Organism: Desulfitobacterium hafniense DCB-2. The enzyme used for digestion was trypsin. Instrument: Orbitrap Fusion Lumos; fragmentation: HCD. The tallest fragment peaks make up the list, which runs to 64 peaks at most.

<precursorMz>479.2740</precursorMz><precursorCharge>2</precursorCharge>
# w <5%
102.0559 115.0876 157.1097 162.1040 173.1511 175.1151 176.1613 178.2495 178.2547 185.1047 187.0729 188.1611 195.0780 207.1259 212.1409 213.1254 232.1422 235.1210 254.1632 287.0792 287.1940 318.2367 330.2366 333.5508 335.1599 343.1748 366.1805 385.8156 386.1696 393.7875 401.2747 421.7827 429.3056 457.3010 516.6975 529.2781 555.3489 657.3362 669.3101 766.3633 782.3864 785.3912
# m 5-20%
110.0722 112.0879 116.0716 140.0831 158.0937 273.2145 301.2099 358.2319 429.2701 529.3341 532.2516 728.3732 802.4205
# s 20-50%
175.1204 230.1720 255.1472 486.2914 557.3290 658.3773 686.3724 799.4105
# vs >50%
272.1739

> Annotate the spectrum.
175.12 y1 +R, 272.17 y2 +P, 529.28 y5 +GAE, 657.34 y6 +Q, 301.21 b1 +[+229.1629]-A, 429.27 b2 +Q, 486.29 b3 +G, 557.33 b4 +A, 686.37 b5 +E, 157.11 y1-H2O, 158.09 y1-NH3, 254.16 y2-H2O, 255.15 y2-NH3, 273.21 a1, 401.27 a2, 529.33 a4, 658.38 a5, 386.17 internal-QGAE, 102.06 imm. E, 112.09 imm. R-NH3, 230.17 tag ion

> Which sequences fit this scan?
[+229.1629]-AQGAEPR
Assignment confidence: 0.98
Runners-up: none

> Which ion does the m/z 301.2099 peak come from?
The peak at m/z 301.2099 is the ion b1, which here means the first residue (A), charge 1+.

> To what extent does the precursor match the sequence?
Theory gives m/z 479.2694; the error is then +9.6 ppm.